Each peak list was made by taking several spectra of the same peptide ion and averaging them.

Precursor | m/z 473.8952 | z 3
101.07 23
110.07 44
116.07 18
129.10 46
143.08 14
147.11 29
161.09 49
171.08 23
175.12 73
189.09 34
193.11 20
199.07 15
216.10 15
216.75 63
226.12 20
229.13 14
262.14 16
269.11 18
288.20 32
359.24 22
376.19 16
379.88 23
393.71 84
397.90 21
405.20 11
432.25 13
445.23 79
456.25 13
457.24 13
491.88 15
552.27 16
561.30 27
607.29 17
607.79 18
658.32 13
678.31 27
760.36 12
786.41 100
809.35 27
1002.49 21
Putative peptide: TSQTSEPQEERK [0.99]
Elemental formula: C56H94N18O25 | Share of listed intensity explained: 43% | Residues the ladder does not order: T1-S2, S5-E6, P7-Q8, E10-R11
Assignments: y1 +K (147.11), y3 +ER (432.25), y4 +E (561.30), y6 +PQ (786.41), y6++ (393.71), y8 +SE (1002.49), y9++ +T (552.27), b2 +TS (189.09), y1-H2O (129.10), y10-H2O++ (607.29), y10-NH3++ (607.79), b2-H2O (171.08), a2 (161.09), imm Q (101.07)

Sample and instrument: Material from Escherichia coli was analysed. Acquired with HCD fragmentation.